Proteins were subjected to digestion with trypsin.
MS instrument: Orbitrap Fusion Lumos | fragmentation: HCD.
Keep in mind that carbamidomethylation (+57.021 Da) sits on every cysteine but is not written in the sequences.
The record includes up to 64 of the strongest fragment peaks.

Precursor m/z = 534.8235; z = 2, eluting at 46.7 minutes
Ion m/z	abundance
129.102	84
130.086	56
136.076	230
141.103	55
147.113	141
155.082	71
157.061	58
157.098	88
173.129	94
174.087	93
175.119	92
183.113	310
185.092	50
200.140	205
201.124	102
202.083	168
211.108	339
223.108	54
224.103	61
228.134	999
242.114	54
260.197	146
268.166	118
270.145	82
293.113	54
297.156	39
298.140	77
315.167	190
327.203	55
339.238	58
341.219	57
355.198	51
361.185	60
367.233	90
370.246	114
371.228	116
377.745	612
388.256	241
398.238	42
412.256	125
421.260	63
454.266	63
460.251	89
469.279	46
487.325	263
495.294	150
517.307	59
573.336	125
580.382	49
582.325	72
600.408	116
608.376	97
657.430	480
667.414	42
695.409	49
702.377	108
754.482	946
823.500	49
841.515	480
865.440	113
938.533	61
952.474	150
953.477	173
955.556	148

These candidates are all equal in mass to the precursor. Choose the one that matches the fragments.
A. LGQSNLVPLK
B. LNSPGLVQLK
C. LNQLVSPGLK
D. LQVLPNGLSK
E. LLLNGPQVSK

Final answer: B, LNSPGLVQLK.

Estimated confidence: secure
Fragment matches: y1 at 147.113, y2 at 260.197, y3 at 388.256, y4 at 487.325, y5 at 600.408, y6 at 657.430, y7 at 754.482, y7^2 at 377.745, y8 at 841.515, y8^2 at 421.260, y9 at 955.556, b2 at 228.134, b3 at 315.167, b6 at 582.325, y1-H2O at 129.102, y1-NH3 at 130.086, y3-H2O at 370.246, y3-NH3 at 371.228, y8-H2O at 823.500, y8-H2O^2 at 412.256, y9-NH3 at 938.533, y9-H2O^2 at 469.279, b2-NH3 at 211.108, b3-H2O at 297.156, b3-NH3 at 298.140, a2 at 200.140, int PG at 155.082, int SP-CO at 157.098, int NS-CO at 174.087, int SP at 185.092, int NS at 202.083, int SPG-H2O at 224.103, int SPG at 242.114, int PGL at 268.166, int LVQ at 341.219, int SPGL at 355.198, int PGLV at 367.233, int GLVQ at 398.238, int PGLVQ at 495.294, int PGLVQL at 608.376